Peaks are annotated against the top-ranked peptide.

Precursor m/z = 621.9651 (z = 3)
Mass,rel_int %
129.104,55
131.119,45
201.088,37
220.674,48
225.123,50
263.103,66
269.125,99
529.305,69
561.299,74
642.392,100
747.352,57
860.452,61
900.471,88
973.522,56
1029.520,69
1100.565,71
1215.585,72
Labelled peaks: y5 (642.39), y7 (900.47), y10 (1215.59), y9 (1100.57), y8 (1029.52), y4 (529.31), int(FD) (263.10), y12++ (747.35), y1-H2O (129.10), b2-NH3 (225.12), int(AE) (201.09)
Best hit: IQEMFDAEEEIRPEK
Confidence: 99%
Modified residues: none; Theoretical neutral mass: 1862.8720 Da; Explained intensity: 66%; Cleavages seen: 7 of 14; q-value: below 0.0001; Organism: Streptococcus pneumoniae; Measured neutral mass: 1862.873 Da

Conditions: Species sampled: Streptococcus pneumoniae TIGR4. Sample details: strain: TIGR4; material: purified 70S ribosome; genotype: wild type; extract: in-gel trypsin digest, three gel slices. Digestion of the proteins employed trypsin. Spectra were acquired on Q Exactive HF.